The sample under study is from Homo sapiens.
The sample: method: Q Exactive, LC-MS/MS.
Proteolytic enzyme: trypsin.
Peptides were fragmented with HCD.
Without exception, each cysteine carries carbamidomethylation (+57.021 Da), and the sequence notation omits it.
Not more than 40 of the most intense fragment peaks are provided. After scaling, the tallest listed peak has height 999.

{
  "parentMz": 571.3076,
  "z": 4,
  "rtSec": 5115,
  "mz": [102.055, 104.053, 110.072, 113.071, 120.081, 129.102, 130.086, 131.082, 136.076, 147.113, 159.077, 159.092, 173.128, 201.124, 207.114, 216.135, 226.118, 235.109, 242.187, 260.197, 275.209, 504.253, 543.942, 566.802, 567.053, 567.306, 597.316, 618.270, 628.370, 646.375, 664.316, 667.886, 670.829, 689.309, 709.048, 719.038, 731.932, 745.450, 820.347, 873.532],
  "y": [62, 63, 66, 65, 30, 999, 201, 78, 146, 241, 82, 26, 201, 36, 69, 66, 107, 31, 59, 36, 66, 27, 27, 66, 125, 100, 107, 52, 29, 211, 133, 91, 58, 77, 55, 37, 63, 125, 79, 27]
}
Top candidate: GTSKEDAMKAYINKVEELKK 0.99
Theoretical neutral mass: 2281.1988 Da
Mass error: +1.1 ppm
Share of listed intensity explained: 76%
Bonds covered: 10 of 19
Protein match: Acyl-CoA-binding protein (DBI, P07108)
Protein positions: 64-83
Order not shown by the fragments: G1-T2, S3-D6, A10-N13, E16-L18
Assigned peaks:
- 102.055: immonium E
- 104.053: immonium M
- 129.102: y_1-H2O
- 130.086: y_1-NH3
- 131.082: a_2
- 136.076: immonium Y
- 147.113: y_1
- 159.077: b_2
- 207.114: AY-CO internal
- 216.135: SK internal
- 235.109: AY internal
- 242.187: LK internal
- 275.209: y_2
- 566.802: prec-H2O⁴⁺
- 567.053: prec-NH3⁴⁺
- 567.306: prec-NH3⁴⁺ iso1
- 618.270: b_6
- 628.370: y_5-H2O
- 646.375: y_5
- 667.886: y_11²⁺
- 689.309: b_7
- 731.932: y_12²⁺
- 745.450: y_6
- 820.347: b_8
- 873.532: y_7